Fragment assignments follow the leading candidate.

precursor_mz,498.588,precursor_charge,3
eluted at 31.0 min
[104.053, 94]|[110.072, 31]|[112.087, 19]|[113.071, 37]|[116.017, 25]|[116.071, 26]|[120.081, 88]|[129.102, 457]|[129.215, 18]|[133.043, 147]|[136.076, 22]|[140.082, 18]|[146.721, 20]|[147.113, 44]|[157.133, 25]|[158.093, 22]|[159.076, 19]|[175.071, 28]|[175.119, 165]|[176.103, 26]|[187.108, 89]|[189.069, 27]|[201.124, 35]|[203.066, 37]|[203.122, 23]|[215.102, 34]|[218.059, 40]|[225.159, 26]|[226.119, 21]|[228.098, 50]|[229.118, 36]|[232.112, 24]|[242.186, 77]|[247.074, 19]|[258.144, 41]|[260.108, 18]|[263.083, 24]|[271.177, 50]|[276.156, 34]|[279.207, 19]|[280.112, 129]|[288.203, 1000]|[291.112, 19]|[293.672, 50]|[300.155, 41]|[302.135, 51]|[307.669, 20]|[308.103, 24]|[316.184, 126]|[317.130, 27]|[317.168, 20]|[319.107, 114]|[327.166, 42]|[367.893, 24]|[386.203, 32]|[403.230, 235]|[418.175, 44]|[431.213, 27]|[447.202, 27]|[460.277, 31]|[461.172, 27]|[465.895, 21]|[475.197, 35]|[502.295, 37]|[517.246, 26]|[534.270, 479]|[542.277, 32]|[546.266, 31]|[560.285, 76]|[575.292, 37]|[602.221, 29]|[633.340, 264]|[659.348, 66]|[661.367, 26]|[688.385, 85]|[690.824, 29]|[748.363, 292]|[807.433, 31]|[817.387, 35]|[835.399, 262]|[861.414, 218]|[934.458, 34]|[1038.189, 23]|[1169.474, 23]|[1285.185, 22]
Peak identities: 104.053 is imm(M); 112.087 is imm(R-NH3); 133.043 is imm(C(cam)); 158.093 is y1-NH3+; 159.076 is internal TG; 175.071 is internal SD-CO; 175.119 is y1+; 187.108 is internal VS; 201.124 is internal DL-CO; 203.066 is internal SD; 215.102 is internal DV; 218.059 is internal GC[Carbamidomethyl]; 225.159 is b2-NH3+; 229.118 is internal DL; 232.112 is internal C[Carbamidomethyl]V-CO; 242.186 is b2+; 247.074 is internal MD; 260.108 is internal C[Carbamidomethyl]V; 271.177 is y2-NH3+; 288.203 is y2+; 302.135 is internal VSD; 317.130 is internal GC[Carbamidomethyl]V; 317.168 is y5++; 319.107 is internal TGC[Carbamidomethyl]; 386.203 is y3-NH3+; 403.230 is y3+; 418.175 is internal TGC[Carbamidomethyl]V; 431.213 is b8++; 447.202 is internal KTGC[Carbamidomethyl]; 461.172 is internal DVMD; 517.246 is y4-NH3+; 534.270 is y4+; 542.277 is b5-H2O+; 546.266 is b10++; 560.285 is b5+; 633.340 is y5+; 659.348 is b6+; 690.824 is y12++; 748.363 is y6+; 817.387 is y7-H2O+; 835.399 is y7+; 861.414 is b8+; 934.458 is y8+
Peptide matches:
1) LKTGC[Carbamidomethyl]VSDVMDLR	secure, 99%
Monoisotopic mass: 1492.7378 Da
Bond coverage: 10 of 12
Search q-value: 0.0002
Species: Anaerostipes caccae
Observed mass: 1492.742 Da
Order not shown by the fragments: T3-C5

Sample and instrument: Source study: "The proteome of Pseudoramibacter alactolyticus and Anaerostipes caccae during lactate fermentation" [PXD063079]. Species listed for the study: Anaerostipes caccae and Pseudoramibacter alactolyticus. Recorded for this sample: material: cells; time: mid-exponential phase. The protease used was trypsin. Fragment spectra were generated by HCD and measured on Q Exactive.